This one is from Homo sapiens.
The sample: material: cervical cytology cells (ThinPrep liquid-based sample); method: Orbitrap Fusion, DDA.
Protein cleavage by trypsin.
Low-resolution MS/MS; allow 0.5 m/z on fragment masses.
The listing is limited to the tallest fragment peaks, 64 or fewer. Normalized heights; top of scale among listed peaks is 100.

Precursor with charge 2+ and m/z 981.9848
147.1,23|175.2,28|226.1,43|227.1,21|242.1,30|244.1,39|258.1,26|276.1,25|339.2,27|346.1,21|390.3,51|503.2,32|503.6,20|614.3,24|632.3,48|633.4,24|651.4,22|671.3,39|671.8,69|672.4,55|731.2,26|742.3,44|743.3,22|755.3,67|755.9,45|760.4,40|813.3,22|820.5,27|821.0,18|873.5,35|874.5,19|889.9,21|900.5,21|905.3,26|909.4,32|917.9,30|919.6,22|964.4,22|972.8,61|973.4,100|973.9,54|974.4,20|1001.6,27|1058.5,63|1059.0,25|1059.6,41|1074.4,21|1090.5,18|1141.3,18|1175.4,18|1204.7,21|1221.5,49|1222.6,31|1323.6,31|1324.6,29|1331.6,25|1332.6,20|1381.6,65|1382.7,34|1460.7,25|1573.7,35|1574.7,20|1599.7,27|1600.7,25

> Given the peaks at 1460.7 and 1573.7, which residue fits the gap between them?
The spacing of 113.0 matches leucine or isoleucine (L/I), whose residue mass is 113.1.

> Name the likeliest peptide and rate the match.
{"[Gln->pyro-Glu]-QNLDKC[Carbamidomethyl]YGQIKELNEK": "very high, 99%"}

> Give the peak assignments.
147.1	y1
226.1	b2
258.1	y2-H2O
276.1	y2
339.2	b3
390.3	y3
503.2	y4
614.3	y5-H2O
632.3	y5
633.4	y5 isotope
742.3	b6
743.3	b6 isotope
755.3	y12(2+)
760.4	y6
873.5	y7
874.5	y7 isotope
905.3	b7
973.4	p-H2O(2+)
1001.6	y8
1058.5	y9
1090.5	b9
1204.7	y10-NH3
1221.5	y10
1222.6	y10 isotope
1331.6	b11
1332.6	b11 isotope
1381.6	y11
1382.7	y11 isotope
1460.7	b12
1573.7	b13
1574.7	b13 isotope

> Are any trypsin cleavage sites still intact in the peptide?
The chain stayed uncut after K5 and K11, which makes 2.